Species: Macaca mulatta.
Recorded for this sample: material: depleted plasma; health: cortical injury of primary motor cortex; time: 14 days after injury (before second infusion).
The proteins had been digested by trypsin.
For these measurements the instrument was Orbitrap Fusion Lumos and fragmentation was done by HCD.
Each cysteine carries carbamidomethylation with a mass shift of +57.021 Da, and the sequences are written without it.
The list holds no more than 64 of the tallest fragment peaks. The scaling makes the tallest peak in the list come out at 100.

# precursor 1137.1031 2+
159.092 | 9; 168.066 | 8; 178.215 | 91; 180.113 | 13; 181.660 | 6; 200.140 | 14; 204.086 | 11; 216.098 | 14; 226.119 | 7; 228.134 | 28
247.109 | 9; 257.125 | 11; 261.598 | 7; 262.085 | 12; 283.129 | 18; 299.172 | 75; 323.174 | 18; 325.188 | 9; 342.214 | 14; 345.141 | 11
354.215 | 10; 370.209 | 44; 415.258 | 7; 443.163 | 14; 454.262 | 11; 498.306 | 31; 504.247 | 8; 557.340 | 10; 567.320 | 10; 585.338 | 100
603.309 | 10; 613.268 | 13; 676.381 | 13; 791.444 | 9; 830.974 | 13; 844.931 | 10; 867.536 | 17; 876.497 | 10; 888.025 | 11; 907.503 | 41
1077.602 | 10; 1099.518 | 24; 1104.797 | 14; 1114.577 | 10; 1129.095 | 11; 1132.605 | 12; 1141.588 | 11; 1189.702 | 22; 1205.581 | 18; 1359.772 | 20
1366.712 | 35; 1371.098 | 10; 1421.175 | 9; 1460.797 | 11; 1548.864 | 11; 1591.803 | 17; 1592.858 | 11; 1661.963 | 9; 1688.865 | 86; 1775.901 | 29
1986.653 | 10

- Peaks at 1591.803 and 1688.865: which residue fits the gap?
  Gap: 97.062 | Match: proline (P) | Residue mass: 97.053

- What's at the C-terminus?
  Tyrosine, Y.

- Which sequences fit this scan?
  LNAAKSPPQPQKVTSLLGCTY
Confidence: confident

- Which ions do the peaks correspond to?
  - 283.129: y2
- 443.163: y3
- 613.268: y5
- 1141.588: y10
- 1366.712: y12
- 1591.803: y14
- 1688.865: y15
- 844.931: y15^2
- 1775.901: y16
- 228.134: b2
- 299.172: b3
- 370.209: b4
- 498.306: b5
- 585.338: b6
- 907.503: b9
- 1132.605: b11
- 1359.772: b13
- 1460.797: b14
- 830.974: b16^2
- 567.320: b6-H2O
- 200.140: a2
- 342.214: a4
- 557.340: a6
- 226.119: internal PQ
- 257.125: internal NAA
- 262.085: internal CT
- 323.174: internal PPQ
- 354.215: internal PQK
- 415.258: internal TSLL
- 676.381: internal PPQPQK